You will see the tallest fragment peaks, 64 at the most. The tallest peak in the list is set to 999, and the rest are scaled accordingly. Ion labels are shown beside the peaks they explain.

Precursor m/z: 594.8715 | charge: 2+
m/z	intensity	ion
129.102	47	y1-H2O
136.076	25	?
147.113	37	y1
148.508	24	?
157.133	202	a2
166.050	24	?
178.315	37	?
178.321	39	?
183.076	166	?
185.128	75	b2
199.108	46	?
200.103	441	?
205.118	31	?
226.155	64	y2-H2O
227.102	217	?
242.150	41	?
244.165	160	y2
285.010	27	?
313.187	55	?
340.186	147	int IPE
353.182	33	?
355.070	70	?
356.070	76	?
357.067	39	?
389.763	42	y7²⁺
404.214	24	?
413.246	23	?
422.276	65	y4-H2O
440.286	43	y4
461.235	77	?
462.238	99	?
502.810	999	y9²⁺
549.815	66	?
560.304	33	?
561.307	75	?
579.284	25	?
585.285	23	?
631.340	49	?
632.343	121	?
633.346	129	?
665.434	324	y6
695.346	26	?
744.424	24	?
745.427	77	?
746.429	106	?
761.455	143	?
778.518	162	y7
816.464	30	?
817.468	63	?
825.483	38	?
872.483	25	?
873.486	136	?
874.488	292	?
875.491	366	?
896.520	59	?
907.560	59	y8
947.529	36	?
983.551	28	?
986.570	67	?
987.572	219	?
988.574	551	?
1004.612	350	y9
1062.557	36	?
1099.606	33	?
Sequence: AIPELPKPVPK
Assignment confidence: 99%
Alternatives: none
Modifications: none; Molecular formula: C57H97N13O14; Monoisotopic mass: 1187.7278 Da; Precursor error: +0.5 ppm; Matched intensity: 38%; Backbone bonds with an ion: 7 of 10; Order taken from the database: A1-I2, P6-K7, P8-V9

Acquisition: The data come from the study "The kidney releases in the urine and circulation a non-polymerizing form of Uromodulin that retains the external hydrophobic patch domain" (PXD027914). Sample conditions: organism: Homo sapiens; method: Orbitrap Fusion Lumos, trypsin digest, EThcD. enzyme=trypsin. The spectra were recorded with HCD fragmentation.